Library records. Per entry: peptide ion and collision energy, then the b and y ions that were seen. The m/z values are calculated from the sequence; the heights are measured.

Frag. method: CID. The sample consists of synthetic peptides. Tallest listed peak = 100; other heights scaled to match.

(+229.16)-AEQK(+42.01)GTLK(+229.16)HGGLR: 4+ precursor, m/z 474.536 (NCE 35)
584.362	100 "y9++"
555.851	41 "y8++"
448.785	39 "y6++"
364.711	32 "b4++"
505.327	29 "y7++"
669.414	25 "y10++"
402.246	24 "y4"
539.305	24 "y5"
498.633	20 "b9+++"
574.342	20 "b12+++"
558.308	19 "b3"
678.916	18 "b8++"
430.250	15 "b2"
270.156	14 "y5++"
389.910	12 "y9+++"
452.947	10 "b8+++"
489.298	9 "y11+++"
370.903	7 "y8+++"
443.745	6 "b6++"
517.640	6 "b10+++"
728.414	6 "b4"
337.220	5 "y7+++"
299.526	4 "y6+++"
345.224	4 "y3"
393.221	4 "b5++"
175.119	3 "y1"
301.207	3 "b1"
785.435	3 "b5"
288.203	2 "y2"
536.647	2 "b11+++"
886.483	2 "b6"
500.287	1 "b7++"
532.312	1 "y12+++"

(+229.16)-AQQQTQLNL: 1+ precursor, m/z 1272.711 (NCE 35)
1027.573	100 "b7"
914.489	92 "b6"
1141.616	85 "b8"
685.383	32 "b4"
786.431	26 "b5"
557.324	15 "b3"
429.266	6 "b2"
844.452	1 "y7"
972.511	1 "y8"

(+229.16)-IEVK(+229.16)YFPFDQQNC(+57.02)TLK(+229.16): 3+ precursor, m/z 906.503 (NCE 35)
799.455	100 "b9++"
619.881	42 "b6++"
1120.598	24 "y7"
864.481	23 "y5"
546.347	19 "b5++"
1479.746	14 "y10"
1238.755	13 "b6"
750.438	11 "y4"
927.514	11 "b11++"
376.276	10 "y1"
984.535	10 "b12++"
741.942	9 "b8++"
863.484	9 "b10++"
472.297	7 "b2"
590.407	7 "y3"
740.377	7 "y10++"
1123.606	7 "y14++"
464.815	6 "b4++"
489.360	6 "y2"
992.540	6 "y6"
1074.072	6 "y13++"
1091.687	6 "b5"
928.623	5 "b4"
1235.625	5 "y8"
813.911	4 "y11++"
1064.551	4 "b13++"
1188.127	4 "y15++"
343.254	3 "b1"
571.365	3 "b3"
668.407	3 "b7++"
1597.903	3 "b9"
895.443	2 "y12++"
1115.074	2 "b14++"
1171.616	2 "b15++"
1382.694	2 "y9"
1482.876	2 "b8"
1626.815	2 "y11"

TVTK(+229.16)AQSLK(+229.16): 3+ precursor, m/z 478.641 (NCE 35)
576.392	100 "y3"
429.766	74 "b6++"
376.276	63 "y1"
617.400	54 "y7++"
489.360	52 "y2"
365.737	21 "b5++"
704.450	19 "y4"
659.429	17 "b4"
330.218	13 "b4++"
352.729	13 "y4++"
566.876	13 "y6++"
201.123	12 "b2"
388.247	11 "y5++"
730.466	11 "b5"
529.824	10 "b8++"
775.488	8 "y5"
302.171	4 "b3"
245.184	2 "y2++"
288.700	2 "y3++"

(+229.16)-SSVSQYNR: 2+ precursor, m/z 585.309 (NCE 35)
718.393	100 "b5"
503.303	94 "b3"
995.500	66 "b7"
853.416	61 "y7"
667.316	47 "y5"
881.457	44 "b6"
317.202	42 "b1"
175.119	27 "y1"
452.225	27 "y3"
289.162	26 "y2"
766.384	24 "y6"
404.234	17 "b2"
590.335	17 "b4"
334.162	11 "y5++"
290.646	2 "y4++"
580.284	2 "y4"

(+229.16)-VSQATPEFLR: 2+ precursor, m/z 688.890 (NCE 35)
1048.542	100 "y9"
716.414	62 "b5"
942.509	62 "b7"
435.271	42 "y3"
329.239	29 "b1"
661.367	27 "y5"
615.366	26 "b4"
833.452	25 "y7"
1202.662	25 "b9"
544.329	22 "b3"
1089.578	21 "b8"
762.414	17 "y6"
961.510	17 "y8"
416.271	12 "b2"
288.203	2 "y2"
417.229	1 "y7++"

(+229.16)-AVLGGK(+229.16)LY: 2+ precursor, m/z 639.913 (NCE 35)
549.376	100 "b7++"
766.466	76 "y5"
492.834	75 "b6++"
879.550	73 "y6"
400.276	62 "b2"
301.207	51 "b1"
513.360	49 "b3"
978.619	45 "y7"
709.445	17 "y4"
570.381	13 "b4"
383.737	6 "y5++"
627.403	4 "b5"
652.423	3 "y3"

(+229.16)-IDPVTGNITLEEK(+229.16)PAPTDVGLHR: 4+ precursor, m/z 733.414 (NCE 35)
946.526	100 "y15++"
1062.569	89 "y10"
839.460	50 "y13++"
935.040	48 "b13++"
654.402	38 "b4"
896.002	37 "y14++"
926.514	32 "b7"
894.479	29 "y8"
774.938	27 "y12++"
531.788	23 "y10++"
710.417	20 "y11++"
1039.599	19 "b8"
447.743	18 "y8++"
458.281	16 "b2"
631.353	16 "y15+++"
669.047	10 "y16+++"
755.450	10 "b5"
1019.085	10 "b15++"
597.670	9 "y14+++"
581.352	8 "y5"
812.472	8 "b6"
825.125	7 "y21+++"
1140.646	7 "b9"
555.334	6 "b3"
1003.068	6 "y16++"
482.283	5 "y4"
696.379	4 "y6"
759.752	4 "y19+++"
1060.089	4 "y17++"
1088.600	4 "y18++"
1139.124	4 "y19++"
707.062	3 "y17+++"
919.513	3 "b22+++"
1175.649	3 "b18++"
291.180	2 "y5++"
343.254	2 "b1"
473.947	2 "y11+++"
483.262	2 "y9++"
797.426	2 "y7"
965.516	2 "y9"
1253.730	2 "b10"
1310.236	1 "b21++"

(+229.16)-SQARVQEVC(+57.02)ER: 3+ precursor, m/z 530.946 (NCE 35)
708.859	100 "b10++"
514.788	62 "b7++"
564.322	42 "b8++"
644.337	40 "b9++"
563.261	30 "y4"
516.298	23 "b3"
692.303	22 "y5"
175.119	18 "y1"
336.703	17 "b4++"
445.261	15 "b2"
450.267	14 "b6++"
820.362	14 "y6"
464.192	12 "y3"
919.430	11 "y7"
637.817	9 "y10++"
317.202	6 "b1"
573.788	6 "y9++"
304.162	5 "y2"
672.399	3 "b4"
386.237	2 "b5++"
460.219	2 "y7++"
771.467	2 "b5"
1127.637	1 "b8"

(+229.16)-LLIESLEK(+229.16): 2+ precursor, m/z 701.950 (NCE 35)
456.338	100 "b2"
343.254	94 "b1"
569.422	82 "b3"
947.561	81 "y6"
1060.645	80 "y7"
834.477	79 "y5"
376.276	60 "y1"
1027.624	45 "b7"
505.318	40 "y2"
618.402	35 "y3"
785.497	35 "b5"
898.581	25 "b6"
705.434	7 "y4"
474.284	6 "y6++"
530.826	2 "y7++"

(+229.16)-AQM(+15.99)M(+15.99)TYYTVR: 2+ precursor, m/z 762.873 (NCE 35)
701.362	100 "y5"
723.337	76 "b4"
1350.627	64 "b9"
987.448	52 "b6"
429.266	44 "b2"
301.207	40 "b1"
1096.480	40 "y8"
1150.511	40 "b7"
824.384	28 "b5"
1224.539	24 "y9"
375.235	20 "y3"
538.298	20 "y4"
802.409	20 "y6"
274.187	16 "y2"
401.708	16 "y6++"
576.301	16 "b3"
949.445	16 "y7"
1251.559	12 "b8"
548.744	4 "y8++"